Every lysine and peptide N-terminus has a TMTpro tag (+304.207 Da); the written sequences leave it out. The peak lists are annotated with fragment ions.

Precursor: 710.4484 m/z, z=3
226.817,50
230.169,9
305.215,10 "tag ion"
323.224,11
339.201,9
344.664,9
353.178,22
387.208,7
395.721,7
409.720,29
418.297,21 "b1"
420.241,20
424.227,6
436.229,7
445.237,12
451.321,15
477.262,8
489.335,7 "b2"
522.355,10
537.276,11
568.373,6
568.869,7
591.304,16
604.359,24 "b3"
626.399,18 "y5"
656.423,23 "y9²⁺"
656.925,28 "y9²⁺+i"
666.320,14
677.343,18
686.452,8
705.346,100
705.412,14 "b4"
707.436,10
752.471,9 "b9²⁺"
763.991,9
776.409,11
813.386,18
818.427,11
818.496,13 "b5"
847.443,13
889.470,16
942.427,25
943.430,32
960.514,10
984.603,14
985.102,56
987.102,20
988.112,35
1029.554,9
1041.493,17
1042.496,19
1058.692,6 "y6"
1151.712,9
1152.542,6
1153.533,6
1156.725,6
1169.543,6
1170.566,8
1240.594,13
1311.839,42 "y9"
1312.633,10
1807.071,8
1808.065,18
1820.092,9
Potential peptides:
1) LADTLPGVKPQLIR | 0.99
Formula: C85[13C]14H171N21[15N]4O25; Error: +0.2 ppm; Intensity explained: 20%; Bonds covered: 7 of 13

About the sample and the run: Protease for the digest: trypsin. Source instrument: Orbitrap Fusion Lumos.